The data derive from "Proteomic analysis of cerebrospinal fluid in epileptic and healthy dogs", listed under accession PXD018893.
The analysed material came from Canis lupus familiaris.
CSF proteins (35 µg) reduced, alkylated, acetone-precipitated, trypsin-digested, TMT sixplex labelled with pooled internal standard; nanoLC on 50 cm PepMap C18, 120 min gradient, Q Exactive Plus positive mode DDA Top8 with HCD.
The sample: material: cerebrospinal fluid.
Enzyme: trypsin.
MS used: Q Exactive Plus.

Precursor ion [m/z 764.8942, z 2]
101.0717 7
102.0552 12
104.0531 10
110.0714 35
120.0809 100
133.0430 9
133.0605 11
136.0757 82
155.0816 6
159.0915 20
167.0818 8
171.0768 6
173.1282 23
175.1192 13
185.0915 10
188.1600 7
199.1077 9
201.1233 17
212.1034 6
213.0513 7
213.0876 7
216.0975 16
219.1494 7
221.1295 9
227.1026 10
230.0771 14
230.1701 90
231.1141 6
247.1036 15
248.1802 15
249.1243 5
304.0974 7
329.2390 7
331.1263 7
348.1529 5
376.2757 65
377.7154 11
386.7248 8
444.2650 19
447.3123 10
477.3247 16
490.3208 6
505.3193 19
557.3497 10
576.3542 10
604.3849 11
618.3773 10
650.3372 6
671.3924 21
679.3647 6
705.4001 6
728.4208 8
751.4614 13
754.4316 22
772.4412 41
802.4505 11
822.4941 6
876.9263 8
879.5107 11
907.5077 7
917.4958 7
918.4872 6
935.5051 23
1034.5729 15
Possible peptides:
1) (tmt)-VDINTYVFTNN	99%
Matched intensity: 48%
Backbone bonds with an ion: 10 of 10
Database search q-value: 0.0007
Precursor neutral mass: 1527.774 Da
Peptide ends: one end was not made by the enzyme
Order not fixed by the main ion series: none
Fragment matches:
133.0605  y1
247.1036  y2
348.1529  y3
329.2390  b1
444.2650  b2
557.3497  b3
671.3924  b4
772.4412  b5
935.5051  b6
1034.5729  b7
230.0771  y2-17
331.1263  y3-17
754.4316  b5-18
917.4958  b6-18
907.5077  a6
120.0809  immonium F
136.0757  immonium Y
230.1701  tag ion